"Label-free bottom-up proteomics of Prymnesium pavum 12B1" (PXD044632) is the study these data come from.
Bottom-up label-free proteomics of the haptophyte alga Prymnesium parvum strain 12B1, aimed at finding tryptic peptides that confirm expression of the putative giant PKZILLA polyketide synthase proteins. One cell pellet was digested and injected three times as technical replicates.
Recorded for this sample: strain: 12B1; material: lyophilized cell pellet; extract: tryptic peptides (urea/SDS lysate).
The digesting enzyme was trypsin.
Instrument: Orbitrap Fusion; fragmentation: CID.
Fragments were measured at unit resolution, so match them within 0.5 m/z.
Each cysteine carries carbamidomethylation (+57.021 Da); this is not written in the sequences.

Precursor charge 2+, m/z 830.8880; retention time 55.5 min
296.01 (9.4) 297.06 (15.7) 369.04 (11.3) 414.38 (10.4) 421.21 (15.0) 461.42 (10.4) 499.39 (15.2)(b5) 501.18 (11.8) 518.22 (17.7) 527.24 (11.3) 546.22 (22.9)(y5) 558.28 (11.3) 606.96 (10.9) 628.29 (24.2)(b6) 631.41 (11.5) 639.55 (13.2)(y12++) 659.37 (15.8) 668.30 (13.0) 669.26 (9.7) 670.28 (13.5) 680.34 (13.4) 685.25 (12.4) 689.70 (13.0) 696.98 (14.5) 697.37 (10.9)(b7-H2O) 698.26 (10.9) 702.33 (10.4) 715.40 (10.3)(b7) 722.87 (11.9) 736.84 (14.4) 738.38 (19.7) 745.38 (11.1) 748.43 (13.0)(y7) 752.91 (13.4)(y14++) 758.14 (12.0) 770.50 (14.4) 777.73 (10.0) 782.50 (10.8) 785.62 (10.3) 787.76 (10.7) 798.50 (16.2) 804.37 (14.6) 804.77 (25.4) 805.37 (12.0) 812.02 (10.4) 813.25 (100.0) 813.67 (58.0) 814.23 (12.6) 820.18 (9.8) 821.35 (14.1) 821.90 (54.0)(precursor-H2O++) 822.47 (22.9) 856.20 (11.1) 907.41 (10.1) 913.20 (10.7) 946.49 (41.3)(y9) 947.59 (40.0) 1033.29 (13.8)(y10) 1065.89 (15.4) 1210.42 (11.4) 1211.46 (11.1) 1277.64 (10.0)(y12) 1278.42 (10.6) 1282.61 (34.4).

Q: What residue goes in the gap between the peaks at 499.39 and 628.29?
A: The spacing of 128.90 matches glutamate (E), whose residue mass is 129.04.

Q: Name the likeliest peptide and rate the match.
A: GVLNDESPTSDGNLSR (confidence 99%)

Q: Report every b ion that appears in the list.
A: b5, b6 and b7.